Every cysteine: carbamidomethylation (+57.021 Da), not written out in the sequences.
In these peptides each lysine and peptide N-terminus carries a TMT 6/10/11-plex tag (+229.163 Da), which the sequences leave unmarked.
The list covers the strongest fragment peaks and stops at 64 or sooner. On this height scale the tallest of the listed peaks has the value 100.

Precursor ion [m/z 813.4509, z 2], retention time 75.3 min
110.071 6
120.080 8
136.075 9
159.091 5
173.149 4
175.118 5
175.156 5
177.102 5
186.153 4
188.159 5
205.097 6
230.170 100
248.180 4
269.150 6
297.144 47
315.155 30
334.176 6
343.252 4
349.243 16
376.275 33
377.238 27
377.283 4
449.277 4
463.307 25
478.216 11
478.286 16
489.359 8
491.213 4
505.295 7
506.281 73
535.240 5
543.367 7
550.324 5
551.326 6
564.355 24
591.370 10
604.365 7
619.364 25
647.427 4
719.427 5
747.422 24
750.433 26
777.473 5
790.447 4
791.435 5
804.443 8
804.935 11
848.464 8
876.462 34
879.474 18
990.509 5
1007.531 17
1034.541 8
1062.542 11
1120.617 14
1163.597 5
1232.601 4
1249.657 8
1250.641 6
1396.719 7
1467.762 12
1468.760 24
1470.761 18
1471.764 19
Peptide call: FEIQEWTSK 0.99
Formula: C70[13C]8H118N14[15N]2O21 | Precursor mass error: +0.4 ppm | Intensity explained: 63% | Cleavages seen: 8 of 8 | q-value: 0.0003 | Residues whose order the peaks leave open: none
Interpreted peaks: {"intact tag": 230.170, "b2": 506.281, "b5": 876.462, "y1": 376.275, "b1": 377.238, "y4": 750.433, "y2": 463.307, "b3": 619.364, "b4": 747.422, "y3": 564.355, "y5": 879.474, "y6": 1007.531, "a2": 478.286, "a1": 349.243, "y7": 1120.617, "b6": 1062.542, "prec-NH3²⁺": 804.935, "a3": 591.370, "y8": 1249.657, "F immonium": 120.080, "a5": 848.464, "prec-H2O²⁺": 804.443, "y6-NH3": 990.509, "a4": 719.427, "b7": 1163.597, "W immonium": 159.091, "b8-H2O": 1232.601}

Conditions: The study covers Homo sapiens and Mus musculus. Conditions of this sample: method: TMT isobaric labelling, high pH reversed-phase fractionation, nanoLC-MS/MS DDA; fraction: fraction 3. Proteins were proteolysed with trypsin. MS2 fragmentation method: HCD.